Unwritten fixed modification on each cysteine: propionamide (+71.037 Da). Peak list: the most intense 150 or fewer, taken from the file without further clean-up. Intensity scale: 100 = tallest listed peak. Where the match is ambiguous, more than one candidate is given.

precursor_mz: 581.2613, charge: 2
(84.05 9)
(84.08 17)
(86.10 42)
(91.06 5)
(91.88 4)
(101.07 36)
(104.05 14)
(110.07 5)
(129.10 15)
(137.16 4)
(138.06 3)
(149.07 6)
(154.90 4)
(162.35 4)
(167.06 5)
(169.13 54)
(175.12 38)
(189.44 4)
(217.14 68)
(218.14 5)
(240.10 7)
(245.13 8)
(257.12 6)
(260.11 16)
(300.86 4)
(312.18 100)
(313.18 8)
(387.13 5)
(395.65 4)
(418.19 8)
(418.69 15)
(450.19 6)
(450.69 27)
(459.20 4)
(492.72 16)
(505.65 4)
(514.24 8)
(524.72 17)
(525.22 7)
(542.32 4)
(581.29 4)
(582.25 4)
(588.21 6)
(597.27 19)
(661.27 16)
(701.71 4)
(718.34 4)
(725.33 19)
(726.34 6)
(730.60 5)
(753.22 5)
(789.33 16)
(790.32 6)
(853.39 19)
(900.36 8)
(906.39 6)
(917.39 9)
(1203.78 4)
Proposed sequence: IMQQM[Oxidation]SDHR
Probability: 0.99
Mods: oxidation on M5
Intensity explained: 72%
Backbone bonds with an ion: 7 of 8
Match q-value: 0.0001
From protein: N(G),N(G)-dimethylarginine dimethylaminohydrolase 1 (DDAH1, O94760)
Position in protein: 200-208
Species: Homo sapiens
Order not fixed by the main ion series: S6-D7
Peak assignments:
84.05 imm. Q-17
86.10 imm. L/I
101.07 imm. Q
104.05 imm. M
110.07 imm. H
175.12 y1
217.14 a2
218.14 a2 13C
245.13 b2
257.12 int QQ
260.11 int MQ
312.18 y2
313.18 y2 13C
450.19 y7-18(2+)
450.69 y7-17(2+)
459.20 y7(2+)
492.72 y8-64(2+)
514.24 y4
524.72 y8(2+)
525.22 y8(2+) 13C
597.27 y5-64
661.27 y5
725.33 y6-64
726.34 y6-64 13C
789.33 y6
790.32 y6 13C
853.39 y7-64
900.36 y7-17
917.39 y7

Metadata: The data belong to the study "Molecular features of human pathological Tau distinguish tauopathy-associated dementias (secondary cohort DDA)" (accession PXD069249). The sample analysed here came from Homo sapiens. Experimental condition: material: brain tissue, Brodmann area 39; extract: sarkosyl-insoluble fraction; clinical group: corticobasal degeneration. For digestion, trypsin was used. Measured on Q Exactive HF (HCD).